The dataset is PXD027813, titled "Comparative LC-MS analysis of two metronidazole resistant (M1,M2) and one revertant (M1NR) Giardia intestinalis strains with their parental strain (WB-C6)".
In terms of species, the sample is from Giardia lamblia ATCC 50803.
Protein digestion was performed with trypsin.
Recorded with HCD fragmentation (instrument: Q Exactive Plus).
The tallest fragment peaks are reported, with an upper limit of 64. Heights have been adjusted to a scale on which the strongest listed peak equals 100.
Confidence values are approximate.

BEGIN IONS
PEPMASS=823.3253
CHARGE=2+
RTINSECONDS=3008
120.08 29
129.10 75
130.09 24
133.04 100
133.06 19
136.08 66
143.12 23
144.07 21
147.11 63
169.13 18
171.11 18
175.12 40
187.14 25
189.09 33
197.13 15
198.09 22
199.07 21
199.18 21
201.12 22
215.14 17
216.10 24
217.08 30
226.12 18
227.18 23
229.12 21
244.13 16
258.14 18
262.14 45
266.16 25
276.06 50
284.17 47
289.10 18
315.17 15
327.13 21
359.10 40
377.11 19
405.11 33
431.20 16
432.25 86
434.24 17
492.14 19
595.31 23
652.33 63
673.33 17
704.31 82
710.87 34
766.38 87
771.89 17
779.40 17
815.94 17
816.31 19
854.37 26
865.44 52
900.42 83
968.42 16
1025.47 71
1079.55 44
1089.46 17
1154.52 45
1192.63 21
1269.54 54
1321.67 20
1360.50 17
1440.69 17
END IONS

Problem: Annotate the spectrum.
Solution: 147.11 y1+ +K | 262.14 y2+ +D | 432.25 y4+ +GL | 595.31 y5+ +Y | 652.33 y6+ +G | 766.38 y7+ +N | 865.44 y8+ +V | 1025.47 y9+ +C[+57.0215] | 1154.52 y10+ +E | 1269.54 y11+ +D | 217.08 b2+ +DT | 377.11 b3+ +C[+57.0215] | 492.14 b4+ +D | 129.10 y1-H2O+ | 130.09 y1-NH3+ | 244.13 y2-H2O+ | 199.07 b2-H2O+ | 359.10 b3-H2O+ | 189.09 a2+ | 143.12 int(GL-CO) | 171.11 int(GL) | 201.12 int(LD-CO) | 229.12 int(LD) | 276.06 int(C[+57.0215]D) | 405.11 int(C[+57.0215]DE) | 133.04 imm(C(cam)) | 136.08 imm(Y)

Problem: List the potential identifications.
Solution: {"DTC[+57.0215]DEC[+57.0215]VNGYGLDK": 0.99}

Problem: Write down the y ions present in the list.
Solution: y1, y2, y4, y5, y6, y7, y8, y9, y10 and y11.

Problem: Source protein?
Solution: High cysteine membrane protein Group 5 (GL50803_0021321, A8BR95, Giardia intestinalis), residues 177 to 190.